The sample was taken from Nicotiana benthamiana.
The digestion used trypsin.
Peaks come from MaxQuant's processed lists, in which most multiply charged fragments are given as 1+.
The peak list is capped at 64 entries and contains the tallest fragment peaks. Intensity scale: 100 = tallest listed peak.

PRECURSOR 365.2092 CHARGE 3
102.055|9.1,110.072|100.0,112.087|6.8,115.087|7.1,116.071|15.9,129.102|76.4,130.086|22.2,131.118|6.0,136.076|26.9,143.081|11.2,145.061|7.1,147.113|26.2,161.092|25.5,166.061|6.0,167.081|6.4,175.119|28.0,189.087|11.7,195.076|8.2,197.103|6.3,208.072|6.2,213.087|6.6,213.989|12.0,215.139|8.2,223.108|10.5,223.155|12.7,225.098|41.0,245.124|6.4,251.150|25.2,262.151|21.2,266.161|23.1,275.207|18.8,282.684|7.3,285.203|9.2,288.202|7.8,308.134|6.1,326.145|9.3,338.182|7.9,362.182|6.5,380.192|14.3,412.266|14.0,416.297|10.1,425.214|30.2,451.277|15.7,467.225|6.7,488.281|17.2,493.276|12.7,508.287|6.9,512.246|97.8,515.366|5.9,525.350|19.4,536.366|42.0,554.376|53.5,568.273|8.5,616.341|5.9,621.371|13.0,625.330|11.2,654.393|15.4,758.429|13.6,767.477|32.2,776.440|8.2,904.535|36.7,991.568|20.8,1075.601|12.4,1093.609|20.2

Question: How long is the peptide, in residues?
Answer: 9 residues in total.

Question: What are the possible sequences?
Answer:
  RKPSLSYSR, 99%

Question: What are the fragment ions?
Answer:
mz,ion
175.119,y1
262.151,y2
425.214,y3
512.246,y4
625.330,y5
285.203,b2
245.124,y2-NH3
451.277,b4-H2O
282.684,b5-H2O++
1093.609,prec
112.087,immonium R-NH3
136.076,immonium Y

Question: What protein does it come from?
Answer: ABC transporter G family member 15-like isoform X1 (LOC104249071, A0A1U7YP34, Nicotiana sylvestris), residues 658 to 666.